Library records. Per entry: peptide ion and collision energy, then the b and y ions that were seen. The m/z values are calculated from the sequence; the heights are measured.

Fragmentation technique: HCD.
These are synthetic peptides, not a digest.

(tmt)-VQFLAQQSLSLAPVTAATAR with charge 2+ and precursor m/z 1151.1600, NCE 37
175.119 33 y1
329.239 79 b1
418.241 11 y4
457.297 100 b2
489.278 8 y5
604.366 89 b3
717.450 87 b4
786.447 52 y8
788.487 62 b5
857.484 37 y9
916.545 29 b6
970.568 14 y10
1044.604 20 b7
1057.600 23 y11
1131.636 15 b8
1170.684 22 y12
1257.716 23 y13
1385.775 17 y14
1513.833 16 y15
1584.870 23 y16
1973.081 9 y19

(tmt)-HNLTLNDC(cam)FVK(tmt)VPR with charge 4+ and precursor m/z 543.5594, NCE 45
175.119 18 y1
184.118 17 b1^2+
241.140 79 b2^2+
272.172 25 y2
297.682 12 b3^2+
348.206 5 b4^2+
364.753 6 y4^2+
367.229 100 b1
371.240 7 y3
414.287 10 y5^2+
481.272 98 b2
487.821 11 y6^2+
567.836 24 y7^2+
594.356 18 b3
625.350 9 y8^2+
682.371 13 y9^2+
695.404 11 b4
728.498 7 y4
738.913 5 y10^2+
789.437 2 y11^2+
808.488 1 b5
827.566 5 y5
974.635 4 y6
1134.666 3 y7
1249.693 2 y8
1363.735 2 y9

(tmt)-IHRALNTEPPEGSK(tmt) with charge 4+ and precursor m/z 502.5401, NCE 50
212.810 3 b3^3+
240.660 11 b2^2+
318.711 27 b3^2+
343.254 43 b1
354.229 22 b4^2+
373.716 5 y5^2+
376.276 87 y1
410.771 24 b5^2+
422.242 4 y6^2+
463.308 26 y2
467.793 67 b6^2+
480.313 24 b2
518.317 17 b7^2+
520.329 100 y3
582.838 25 b8^2+
631.364 34 b9^2+
636.414 4 b3
649.372 45 y4
746.425 16 y5

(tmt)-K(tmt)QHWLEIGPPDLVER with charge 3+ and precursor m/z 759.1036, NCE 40
175.119 100 y1
294.218 8 b1^2+
304.162 10 y2
358.247 24 b2^2+
403.230 6 y3
413.227 6 y7^2+
426.776 84 b3^2+
516.314 65 y4
519.816 57 b4^2+
576.358 46 b5^2+
587.428 15 b1
640.879 63 b6^2+
715.487 66 b2
725.932 17 b8^2+
728.394 19 y6
825.446 32 y7
852.546 18 b3
880.498 10 b11^2+
882.468 53 y8
995.552 36 y9
1124.595 31 y10
1237.679 29 y11
1423.758 11 y12
1560.817 6 y13

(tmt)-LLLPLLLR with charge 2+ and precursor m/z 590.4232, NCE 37
175.119 73 y1
288.203 5 y2
306.216 1 y5^2+
343.254 44 b1
401.287 3 y3
456.338 49 b2
569.422 100 b3
611.424 39 y5
666.475 6 b4
724.508 23 y6
779.559 65 b5
837.592 51 y7
892.643 39 b6
1005.727 13 b7

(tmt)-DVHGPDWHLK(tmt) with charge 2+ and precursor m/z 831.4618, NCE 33
345.197 67 b1
376.276 81 y1
444.266 64 b2
489.360 60 y2
512.792 4 y6^2+
541.303 17 y7^2+
581.324 79 b3
587.286 10 b8^2+
609.833 38 y8^2+
626.419 43 y3
638.346 40 b4
643.828 8 b9^2+
659.367 38 y9^2+
812.498 100 y4
850.426 93 b6
927.525 6 y5
1024.578 34 y6
1036.505 16 b7
1081.599 70 y7
1173.564 23 b8
1218.658 34 y8
1286.648 14 b9
1317.727 17 y9

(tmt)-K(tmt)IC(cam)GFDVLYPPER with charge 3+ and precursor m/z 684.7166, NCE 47
175.119 36 y1
294.218 9 b1^2+
304.162 2 y2
350.760 5 b2^2+
401.214 10 y3
430.775 7 b3^2+
459.286 7 b4^2+
498.267 29 y4
532.820 5 b5^2+
587.428 10 b1
590.333 100 b6^2+
639.868 7 b7^2+
661.330 7 y5
696.410 1 b8^2+
700.512 2 b2
774.414 4 y6
873.483 12 y7
988.510 2 y8
1064.633 1 b5
1179.660 8 b6
1192.600 1 y10
1352.630 2 y11

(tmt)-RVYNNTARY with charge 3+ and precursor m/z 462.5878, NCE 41
182.081 22 y1
193.639 67 b1^2+
243.174 4 b2^2+
324.705 11 b3^2+
338.182 23 y2
381.727 47 b4^2+
386.271 10 b1
409.219 60 y3
438.748 100 b5^2+
485.340 7 b2
489.272 54 b6^2+
510.267 44 y4
524.790 38 b7^2+
624.310 44 y5
648.403 18 b3
738.353 69 y6
762.446 19 b4
876.489 14 b5
901.416 25 y7
977.537 6 b6
1000.485 20 y8

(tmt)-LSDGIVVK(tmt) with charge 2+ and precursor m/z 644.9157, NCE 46
343.254 51 b1
344.252 4 y4^2+
376.276 78 y1
430.286 21 b2
475.344 53 y2
545.313 95 b3
574.413 32 y3
602.335 100 b4
715.419 70 b5
744.518 24 y5
814.487 32 b6
859.545 4 y6
913.556 8 b7
946.577 10 y7

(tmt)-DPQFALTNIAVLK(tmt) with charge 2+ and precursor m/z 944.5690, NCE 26
345.197 100 b1
376.276 41 y1
489.360 33 y2
570.308 9 b3
588.428 15 y3
659.465 24 y4
717.377 16 b4
772.474 28 y12^2+
788.414 16 b5
886.592 10 y6
901.498 16 b6
987.640 15 y7
1002.546 7 b7
1100.724 11 y8
1116.589 4 b8
1171.761 9 y9
1229.673 7 b9
1318.830 3 y10
1399.778 7 b11
1512.862 5 b12
1543.941 17 y12

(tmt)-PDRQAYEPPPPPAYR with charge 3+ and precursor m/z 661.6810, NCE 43
175.119 53 y1
253.640 4 y4^2+
299.679 19 b3^2+
302.166 21 y5^2+
338.182 6 y2
350.692 20 y6^2+
363.708 16 b4^2+
399.219 35 y7^2+
409.219 2 y3
442.250 31 b2
447.745 3 y8^2+
480.759 37 b6^2+
506.272 26 y4
545.280 100 b7^2+
593.806 87 b8^2+
598.351 12 b3
603.325 55 y5
642.333 16 b9^2+
690.859 4 b10^2+
700.378 74 y6
726.410 3 b4
771.397 4 y13^2+
797.430 49 y7
894.483 40 y8
904.962 3 b14^2+
960.510 4 b6
1089.553 8 b7
1186.589 2 y10
1385.685 2 y12

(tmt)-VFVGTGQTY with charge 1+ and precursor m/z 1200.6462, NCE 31
182.081 1 y1
283.129 2 y2
329.239 56 b1
411.187 1 y3
476.307 100 b2
575.375 77 b3
626.278 3 y6
632.397 40 b4
725.346 3 y7
733.445 31 b5
790.466 21 b6
872.415 4 y8
918.525 36 b7
1019.572 15 b8